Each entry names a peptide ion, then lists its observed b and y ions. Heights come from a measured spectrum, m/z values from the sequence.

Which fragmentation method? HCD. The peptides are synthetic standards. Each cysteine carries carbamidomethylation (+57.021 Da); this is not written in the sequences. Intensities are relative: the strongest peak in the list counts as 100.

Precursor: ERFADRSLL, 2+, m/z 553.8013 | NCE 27
132.102=7.59 = y1
286.151=8.67 = b2
388.196=13.65 = b6 2+
431.712=9.47 = b7 2+
488.254=15.75 = b8 2+
488.319=38.40 = y4
489.280=100.00 = y8 2+
603.346=3.95 = y5
619.283=43.41 = b5
674.383=6.62 = y6
821.452=29.69 = y7

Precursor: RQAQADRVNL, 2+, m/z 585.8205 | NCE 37
132.102=39.36 = y1
246.145=17.25 = y2
285.167=11.91 = b2
356.204=17.50 = b3
413.718=53.27 = b7 2+
463.252=24.24 = b8 2+
484.263=24.57 = b4
501.314=60.40 = y4
520.273=19.03 = b9 2+
555.300=23.44 = b5
670.327=100.00 = b6
886.474=46.75 = y8
1014.533=47.34 = y9

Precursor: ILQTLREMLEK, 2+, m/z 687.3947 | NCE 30
147.113=100.00 = y1
227.175=36.18 = b2
276.155=33.91 = y2
520.280=12.24 = y4
574.311=53.37 = y9 2+
630.853=43.31 = y10 2+
985.550=41.36 = b8
1019.555=40.75 = y8
1098.634=62.21 = b9
1147.614=67.82 = y9
1227.677=62.16 = b10

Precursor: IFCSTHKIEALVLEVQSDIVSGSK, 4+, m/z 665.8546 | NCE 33
147.113=12.54 = y1
234.145=5.29 = y2
261.160=21.29 = b2
291.166=16.04 = y3
378.198=46.63 = y4
421.190=9.74 = b3
460.738=2.93 = y9 2+
477.267=41.28 = y5
494.258=3.51 = b8 2+
558.779=4.81 = b9 2+
590.351=27.47 = y6
594.298=20.94 = b10 2+
650.840=49.98 = b11 2+
700.374=62.74 = b12 2+
705.378=33.28 = y7
756.916=23.05 = b13 2+
792.410=100.00 = y8
821.437=40.75 = b14 2+
874.424=4.07 = b7
920.468=33.54 = y9
987.508=5.86 = b8
1019.537=11.42 = y10
1116.551=4.90 = b9
1187.588=5.85 = b10
1300.672=4.32 = b11
1399.740=4.39 = b12

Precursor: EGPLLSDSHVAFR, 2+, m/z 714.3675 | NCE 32
187.071=2.24 = b2
284.124=10.67 = b3
322.187=4.26 = y2
358.696=0.98 = y6 2+
393.224=13.04 = y3
397.208=5.42 = b4
459.725=4.17 = y8 2+
492.293=9.72 = y4
510.292=3.11 = b5
516.267=8.54 = y9 2+
572.809=2.69 = y10 2+
621.336=16.80 = y11 2+
629.352=6.53 = y5
649.846=6.51 = y12 2+
716.384=26.42 = y6
831.411=17.88 = y7
918.443=100.00 = y8
936.442=1.70 = b9
1031.527=42.72 = y9
1035.510=1.92 = b10
1106.548=1.25 = b11
1144.611=9.63 = y10
1241.664=1.64 = y11
1253.616=6.01 = b12

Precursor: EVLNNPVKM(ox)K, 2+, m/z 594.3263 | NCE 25
147.113=23.35 = y1
229.118=48.63 = b2
294.148=28.74 = y2
342.202=4.97 = b3
366.707=3.00 = y6 2+
422.243=16.32 = y3
423.729=13.43 = y7 2+
456.245=5.07 = b4
480.271=100.00 = y8 2+
529.805=26.86 = y9 2+
570.288=20.19 = b5
618.364=59.91 = y5
732.407=27.93 = y6
846.450=44.07 = y7
894.504=9.86 = b8
959.534=45.97 = y8
1041.540=14.34 = b9

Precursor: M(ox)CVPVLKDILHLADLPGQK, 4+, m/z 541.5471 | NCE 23
147.113=2.70 = y1
308.073=6.10 = b2
407.142=5.75 = b3
421.243=7.47 = y8 2+
429.246=7.50 = y4
441.570=18.63 = b11 3+
479.265=16.19 = b12 3+
483.280=4.48 = y13 3+
489.772=3.21 = y9 2+
502.944=8.77 = b13 3+
520.975=2.59 = y14 3+
541.286=100.00 = b14 3+
578.981=2.82 = b15 3+
586.349=33.89 = y16 3+
602.856=2.54 = y11 2+
603.263=3.27 = b5
619.372=22.61 = y17 3+
630.339=1.67 = b17 3+
657.357=9.76 = y6
660.370=10.76 = y12 2+
661.852=10.82 = b11 2+
672.715=12.38 = y18 3+
716.347=2.39 = b6
724.417=4.64 = y13 2+
728.394=17.43 = y7
841.478=4.95 = y8
867.968=1.95 = b15 2+

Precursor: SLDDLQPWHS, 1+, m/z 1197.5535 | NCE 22
243.109=7.03 = y2
526.241=100.00 = y4
544.261=2.89 = b5
654.299=6.67 = y5
672.320=3.61 = b6
767.383=10.98 = y6
882.410=10.53 = y7
955.452=10.26 = b8
997.437=3.99 = y8
1092.511=37.89 = b9